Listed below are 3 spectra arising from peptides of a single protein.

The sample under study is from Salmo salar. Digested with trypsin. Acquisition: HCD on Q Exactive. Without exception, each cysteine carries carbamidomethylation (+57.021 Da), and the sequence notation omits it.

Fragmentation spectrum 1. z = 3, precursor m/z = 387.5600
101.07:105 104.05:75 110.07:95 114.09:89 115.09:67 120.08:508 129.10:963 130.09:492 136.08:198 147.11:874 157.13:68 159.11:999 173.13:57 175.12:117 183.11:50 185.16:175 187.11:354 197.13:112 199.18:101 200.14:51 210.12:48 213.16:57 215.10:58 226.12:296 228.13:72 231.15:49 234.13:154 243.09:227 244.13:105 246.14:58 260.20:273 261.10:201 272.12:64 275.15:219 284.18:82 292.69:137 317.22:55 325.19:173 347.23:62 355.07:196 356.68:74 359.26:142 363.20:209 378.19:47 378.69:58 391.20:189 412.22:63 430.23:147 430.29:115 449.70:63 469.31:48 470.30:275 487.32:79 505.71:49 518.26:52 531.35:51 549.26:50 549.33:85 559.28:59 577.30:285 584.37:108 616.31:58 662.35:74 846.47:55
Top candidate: SVKDFPQVIK (very strong)
Identified fragments:
101.07 Q immonium
120.08 F immonium
129.10 y1-H2O
130.09 y1-NH3
147.11 y1
159.11 a2
185.16 int(VI-CO)
187.11 b2
200.14 int(QV-CO)
213.16 int(VI)
226.12 int(PQ)
228.13 int(QV)
244.13 int(KD)
260.20 y2
284.18 y5-NH3²⁺
292.69 y5²⁺
325.19 int(PQV)
359.26 y3
391.20 int(KDF)
412.22 b4-H2O
430.23 b4
469.31 y4-H2O
470.30 y4-NH3
487.32 y4
559.28 b5-H2O
577.30 b5
584.37 y5
846.47 y7

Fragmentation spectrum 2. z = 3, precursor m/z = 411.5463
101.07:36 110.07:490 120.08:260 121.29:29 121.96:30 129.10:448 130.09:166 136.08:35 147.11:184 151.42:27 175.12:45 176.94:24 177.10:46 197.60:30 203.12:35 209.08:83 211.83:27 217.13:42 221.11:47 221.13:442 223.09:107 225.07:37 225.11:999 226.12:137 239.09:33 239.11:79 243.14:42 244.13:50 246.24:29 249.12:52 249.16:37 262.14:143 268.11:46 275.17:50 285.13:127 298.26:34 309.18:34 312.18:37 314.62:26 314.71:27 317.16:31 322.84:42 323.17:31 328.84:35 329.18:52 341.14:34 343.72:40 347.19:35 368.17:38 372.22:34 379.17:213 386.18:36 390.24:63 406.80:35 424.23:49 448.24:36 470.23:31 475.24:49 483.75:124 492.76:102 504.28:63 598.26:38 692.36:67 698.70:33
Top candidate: TFHTELNKDK (very strong)
Identified fragments:
110.07 H immonium
120.08 F immonium
129.10 y1-H2O
130.09 y1-NH3
147.11 y1
221.13 a2
244.13 y2-H2O
249.12 b2
262.14 y2
309.18 y5²⁺
328.84 y8³⁺
368.17 b3-H2O
372.22 y3-H2O
386.18 b3
390.24 y3
424.23 y7²⁺
483.75 y8-H2O²⁺
492.76 y8²⁺
504.28 y4
598.26 b5-H2O

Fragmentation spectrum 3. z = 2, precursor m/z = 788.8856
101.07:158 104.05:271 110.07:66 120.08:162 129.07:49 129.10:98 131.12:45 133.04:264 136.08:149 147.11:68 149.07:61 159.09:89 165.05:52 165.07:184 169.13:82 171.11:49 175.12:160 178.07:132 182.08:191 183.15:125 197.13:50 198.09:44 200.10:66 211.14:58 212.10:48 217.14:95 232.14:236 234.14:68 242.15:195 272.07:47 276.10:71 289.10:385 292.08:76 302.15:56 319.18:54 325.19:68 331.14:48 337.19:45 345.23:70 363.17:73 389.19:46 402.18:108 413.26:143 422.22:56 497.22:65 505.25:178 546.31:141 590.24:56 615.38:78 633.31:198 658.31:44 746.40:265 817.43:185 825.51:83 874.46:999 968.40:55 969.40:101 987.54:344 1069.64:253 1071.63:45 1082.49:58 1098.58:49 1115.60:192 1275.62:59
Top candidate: LGMCQLGALQCLGR (strong)
Identified fragments:
101.07 Q immonium
104.05 M immonium
129.07 int(GA)
133.04 C(cam) immonium
171.11 b2
175.12 y1
232.14 y2
242.15 int(QL)
289.10 int(CQ)
292.08 int(MC)
302.15 b3
331.14 int(CLG)
345.23 y3
402.18 int(CQL)
505.25 y4
590.24 b5
633.31 y5
746.40 y6
817.43 y7
874.46 y8
987.54 y9
1098.58 y10-NH3
1115.60 y10
1275.62 y11

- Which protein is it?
  Complement component C7 (c7b, A0A1S3LH18).

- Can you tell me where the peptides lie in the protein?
  TFHTELNKDK (225-234), SVKDFPQVIK (398-407), LGMCQLGALQCLGR (729-742).

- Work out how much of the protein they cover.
  34 of its 812 residues (4%).